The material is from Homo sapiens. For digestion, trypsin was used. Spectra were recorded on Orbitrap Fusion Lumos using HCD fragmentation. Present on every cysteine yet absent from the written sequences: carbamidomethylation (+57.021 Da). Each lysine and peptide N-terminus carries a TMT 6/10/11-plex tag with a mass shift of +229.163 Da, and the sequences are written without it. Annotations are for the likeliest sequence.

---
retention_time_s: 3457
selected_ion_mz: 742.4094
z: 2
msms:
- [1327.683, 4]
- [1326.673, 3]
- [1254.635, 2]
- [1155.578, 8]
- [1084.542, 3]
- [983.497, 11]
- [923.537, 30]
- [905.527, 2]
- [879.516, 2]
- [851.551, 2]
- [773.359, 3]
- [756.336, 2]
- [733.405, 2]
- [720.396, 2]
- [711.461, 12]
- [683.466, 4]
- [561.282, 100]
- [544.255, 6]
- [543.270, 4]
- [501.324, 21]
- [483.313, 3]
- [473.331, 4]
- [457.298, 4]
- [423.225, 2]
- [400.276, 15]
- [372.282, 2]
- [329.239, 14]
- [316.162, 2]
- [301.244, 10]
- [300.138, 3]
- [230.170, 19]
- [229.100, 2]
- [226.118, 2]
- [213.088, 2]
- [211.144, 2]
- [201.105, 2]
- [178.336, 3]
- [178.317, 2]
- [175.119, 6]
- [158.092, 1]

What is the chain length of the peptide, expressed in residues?
Its length is 12 residues.

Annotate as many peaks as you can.
175.12 is y1 +R | 561.28 is y5 | 773.36 is y7 +PD | 983.50 is y9 +PL | 1084.54 is y10 +T | 1155.58 is y11 +A | 329.24 is b1 +V | 400.28 is b2 +A | 501.32 is b3 +T | 711.46 is b5 +PL | 923.54 is b7 +PD | 158.09 is y1-NH3 | 316.16 is y3-NH3 | 543.27 is y5-H2O | 544.26 is y5-NH3 | 756.34 is y7-NH3 | 483.31 is b3-H2O | 905.53 is b7-H2O | 301.24 is a1 | 372.28 is a2 | 473.33 is a3 | 683.47 is a5 | 733.41 is prec-H2O^2+ | 201.11 is internal PM-CO | 211.14 is internal PL | 213.09 is internal PD | 229.10 is internal PM | 300.14 is internal PMA | 423.23 is internal PLPD | 230.17 is whole tag

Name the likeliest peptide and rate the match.
VATPLPDPMASR
Conf.: near certain
Next best: n/a